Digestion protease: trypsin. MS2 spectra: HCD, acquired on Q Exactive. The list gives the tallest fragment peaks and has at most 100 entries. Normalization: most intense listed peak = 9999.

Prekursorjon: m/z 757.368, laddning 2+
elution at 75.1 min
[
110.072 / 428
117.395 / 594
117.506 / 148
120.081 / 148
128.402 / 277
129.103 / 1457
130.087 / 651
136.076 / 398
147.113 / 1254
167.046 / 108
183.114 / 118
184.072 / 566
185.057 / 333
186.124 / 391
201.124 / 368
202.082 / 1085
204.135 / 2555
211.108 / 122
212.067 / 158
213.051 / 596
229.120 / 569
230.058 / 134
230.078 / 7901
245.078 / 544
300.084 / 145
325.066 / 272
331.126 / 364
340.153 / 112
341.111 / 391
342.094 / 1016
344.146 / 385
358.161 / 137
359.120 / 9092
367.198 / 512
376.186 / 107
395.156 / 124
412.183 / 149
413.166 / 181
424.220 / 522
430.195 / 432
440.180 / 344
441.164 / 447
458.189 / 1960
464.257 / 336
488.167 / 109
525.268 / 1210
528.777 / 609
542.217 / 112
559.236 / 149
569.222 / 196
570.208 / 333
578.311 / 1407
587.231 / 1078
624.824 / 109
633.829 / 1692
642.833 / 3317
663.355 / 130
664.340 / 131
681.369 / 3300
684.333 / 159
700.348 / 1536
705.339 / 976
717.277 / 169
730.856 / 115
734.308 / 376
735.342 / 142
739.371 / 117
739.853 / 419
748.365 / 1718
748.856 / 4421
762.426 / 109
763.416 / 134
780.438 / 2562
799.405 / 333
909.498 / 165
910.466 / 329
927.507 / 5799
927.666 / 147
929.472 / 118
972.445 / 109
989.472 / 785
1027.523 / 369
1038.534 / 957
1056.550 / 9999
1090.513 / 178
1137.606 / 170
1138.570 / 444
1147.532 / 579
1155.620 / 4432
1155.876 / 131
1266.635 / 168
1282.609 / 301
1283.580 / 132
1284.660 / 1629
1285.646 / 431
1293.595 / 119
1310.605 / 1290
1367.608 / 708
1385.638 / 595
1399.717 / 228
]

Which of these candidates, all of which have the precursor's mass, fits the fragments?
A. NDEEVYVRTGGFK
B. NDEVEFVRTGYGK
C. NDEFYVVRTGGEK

Best fit: B

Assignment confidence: secure, 99%
Identified fragments:
120.081 → Imm-F
129.103 → y1-H2O
130.087 → y1-NH3
136.076 → Imm-Y
147.113 → y1
186.124 → y2-H2O
201.124 → EV-CO internal
202.082 → a2
204.135 → y2
211.108 → EV-H2O internal
212.067 → b2-H2O
213.051 → b2-NH3
229.120 → EV internal
230.078 → b2
245.078 → DE internal
331.126 → a3
340.153 → EVE-H2O internal
341.111 → b3-H2O
342.094 → b3-NH3
344.146 → DEV internal
358.161 → EVE internal
359.120 → b3
367.198 → y3
376.186 → VEF internal
424.220 → y4
430.195 → a4
440.180 → b4-H2O
441.164 → b4-NH3
458.189 → b4
464.257 → y8 2+
525.268 → y5
528.777 → y9 2+
559.236 → a5
569.222 → b5-H2O
570.208 → b5-NH3
578.311 → y10 2+
587.231 → b5
633.829 → y11-H2O 2+
642.833 → y11 2+
663.355 → y6-H2O
664.340 → y6-NH3
681.369 → y6
700.348 → y12 2+
717.277 → b6-NH3
734.308 → b6
748.365 → precursor-H2O 2+
748.856 → precursor-NH3 2+
762.426 → y7-H2O
763.416 → y7-NH3
780.438 → y7
909.498 → y8-H2O
927.507 → y8
972.445 → b8-NH3
989.472 → b8
1038.534 → y9-H2O
1056.550 → y9
1090.513 → b9
1137.606 → y10-H2O
1147.532 → b10
1155.620 → y10
1282.609 → a11
1284.660 → y11
1310.605 → b11